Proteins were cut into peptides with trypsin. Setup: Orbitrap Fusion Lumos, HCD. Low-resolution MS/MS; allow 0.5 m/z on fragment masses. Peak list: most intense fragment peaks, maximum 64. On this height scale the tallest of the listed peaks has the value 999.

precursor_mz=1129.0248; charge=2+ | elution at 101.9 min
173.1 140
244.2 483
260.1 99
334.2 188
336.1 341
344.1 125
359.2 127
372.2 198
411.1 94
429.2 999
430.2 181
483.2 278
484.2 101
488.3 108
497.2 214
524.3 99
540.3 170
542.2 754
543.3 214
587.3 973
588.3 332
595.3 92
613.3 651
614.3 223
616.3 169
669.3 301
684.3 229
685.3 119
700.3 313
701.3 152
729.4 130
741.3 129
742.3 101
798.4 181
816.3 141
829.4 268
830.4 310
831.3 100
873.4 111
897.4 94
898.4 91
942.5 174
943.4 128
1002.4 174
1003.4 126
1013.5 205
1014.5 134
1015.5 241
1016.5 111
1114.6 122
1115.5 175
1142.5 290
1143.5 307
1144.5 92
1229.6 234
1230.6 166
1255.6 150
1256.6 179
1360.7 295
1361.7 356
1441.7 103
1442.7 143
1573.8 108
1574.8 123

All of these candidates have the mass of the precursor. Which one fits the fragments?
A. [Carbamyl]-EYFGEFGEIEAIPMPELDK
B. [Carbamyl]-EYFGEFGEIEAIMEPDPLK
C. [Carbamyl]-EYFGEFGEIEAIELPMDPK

C fits best. Matched b and y ions by option: 15 for A, 16 for B and 19 for C.

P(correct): 90%
Fragment matches: 173.1 is b1 | 244.2 is y2 | 336.1 is b2 | 359.2 is y3 | 483.2 is b3 | 484.2 is b3 13C | 540.3 is b4 | 587.3 is y5 | 588.3 is y5 13C | 669.3 is b5 | 700.3 is y6 | 701.3 is y6 13C | 798.4 is b6-H2O | 816.3 is b6 | 829.4 is y7 | 873.4 is b7 | 942.5 is y8 | 943.4 is y8 13C | 1002.4 is b8 | 1003.4 is b8 13C | 1013.5 is y9 | 1014.5 is y9 13C | 1115.5 is b9 | 1142.5 is y10 | 1255.6 is y11 | 1441.7 is y13